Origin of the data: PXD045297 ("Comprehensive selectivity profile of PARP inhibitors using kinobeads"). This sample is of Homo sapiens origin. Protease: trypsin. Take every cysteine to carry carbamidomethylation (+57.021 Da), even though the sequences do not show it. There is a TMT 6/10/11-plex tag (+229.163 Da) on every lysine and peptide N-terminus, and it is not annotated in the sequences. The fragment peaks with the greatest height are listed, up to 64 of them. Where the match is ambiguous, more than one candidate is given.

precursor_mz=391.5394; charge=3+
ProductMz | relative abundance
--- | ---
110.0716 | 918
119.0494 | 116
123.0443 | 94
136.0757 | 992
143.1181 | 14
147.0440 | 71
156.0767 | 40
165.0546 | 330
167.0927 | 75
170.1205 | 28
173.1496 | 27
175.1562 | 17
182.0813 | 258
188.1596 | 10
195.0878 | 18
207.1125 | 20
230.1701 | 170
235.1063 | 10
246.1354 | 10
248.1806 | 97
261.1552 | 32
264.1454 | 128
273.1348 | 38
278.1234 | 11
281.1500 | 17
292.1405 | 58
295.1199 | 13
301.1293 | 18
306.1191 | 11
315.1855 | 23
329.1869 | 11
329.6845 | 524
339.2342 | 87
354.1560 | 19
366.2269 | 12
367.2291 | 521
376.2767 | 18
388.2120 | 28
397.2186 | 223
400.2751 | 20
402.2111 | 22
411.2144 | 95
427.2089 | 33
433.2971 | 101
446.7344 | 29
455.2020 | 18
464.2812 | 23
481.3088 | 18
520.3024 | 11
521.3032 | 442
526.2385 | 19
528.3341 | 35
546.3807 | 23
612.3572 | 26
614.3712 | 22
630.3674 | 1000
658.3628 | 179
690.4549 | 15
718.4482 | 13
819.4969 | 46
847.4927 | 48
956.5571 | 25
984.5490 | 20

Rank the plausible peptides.
HPGHYAVY
P(correct): 99%

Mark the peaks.
y1 +Y 182.08; y2 +V 281.15; b1 +H 367.23; b2 +P 464.28; b3 +G 521.30; b3^2 261.16; b4 +H 658.36; b4^2 329.68; b5^2 +Y 411.21; b6^2 +A 446.73; b5-18^2 402.21; a1 339.23; a4 630.37; internal-GH-28 167.09; internal-GH 195.09; internal-YA-28 207.11; internal-YA 235.11; internal-HY-28 273.13; internal-PGH 292.14; internal-HY 301.13; internal-PGHY 455.20; internal-PGHYA 526.24; H immonium 110.07; Y immonium 136.08; whole tag 230.17